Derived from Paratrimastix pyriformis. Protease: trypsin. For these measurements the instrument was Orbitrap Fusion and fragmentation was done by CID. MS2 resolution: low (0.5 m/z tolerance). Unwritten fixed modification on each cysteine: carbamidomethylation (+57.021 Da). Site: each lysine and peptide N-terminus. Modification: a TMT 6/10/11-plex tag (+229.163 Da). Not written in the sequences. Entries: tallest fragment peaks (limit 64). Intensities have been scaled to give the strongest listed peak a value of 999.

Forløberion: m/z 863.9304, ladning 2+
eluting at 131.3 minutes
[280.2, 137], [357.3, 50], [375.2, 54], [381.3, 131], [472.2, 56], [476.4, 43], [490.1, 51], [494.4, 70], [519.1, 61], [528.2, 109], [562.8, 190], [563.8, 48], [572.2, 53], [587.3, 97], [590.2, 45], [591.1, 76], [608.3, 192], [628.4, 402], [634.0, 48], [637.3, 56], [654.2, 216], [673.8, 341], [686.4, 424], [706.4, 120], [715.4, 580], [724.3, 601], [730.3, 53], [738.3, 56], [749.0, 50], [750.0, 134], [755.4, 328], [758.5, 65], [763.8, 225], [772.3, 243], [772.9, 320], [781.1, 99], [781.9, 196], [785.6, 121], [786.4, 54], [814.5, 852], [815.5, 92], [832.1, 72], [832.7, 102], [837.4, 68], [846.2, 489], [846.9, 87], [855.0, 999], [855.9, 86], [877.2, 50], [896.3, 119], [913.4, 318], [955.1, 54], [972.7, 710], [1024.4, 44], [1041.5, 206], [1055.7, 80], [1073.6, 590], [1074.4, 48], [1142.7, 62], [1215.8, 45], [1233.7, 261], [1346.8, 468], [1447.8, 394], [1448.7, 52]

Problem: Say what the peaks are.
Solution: precursor-H2O^2 = 855.0, b5 = 814.5, b7 = 972.7, b8 = 1073.6, b10 = 1346.8, b4 = 686.4, b11 = 1447.8, y6 = 755.4, y8 = 913.4, b9 = 1233.7, y5 = 654.2, y9 = 1041.5, y2 = 280.2, y3 = 381.3, y8-NH3 = 896.3, b3 = 587.3, b5 M+1 = 815.5, b8-H2O = 1055.7, y4 = 494.4, y5-NH3 = 637.3, y6-NH3 = 738.3, b2 = 472.2, a5 = 786.4, b11 M+1 = 1448.7, b9-H2O = 1215.8, y9-NH3 = 1024.4, y4-H2O = 476.4

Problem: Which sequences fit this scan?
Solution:
1) IEDVQGTTCLTNF, confident

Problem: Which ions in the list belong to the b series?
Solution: b2, b3, b4, b5, b7, b8, b9, b10 and b11.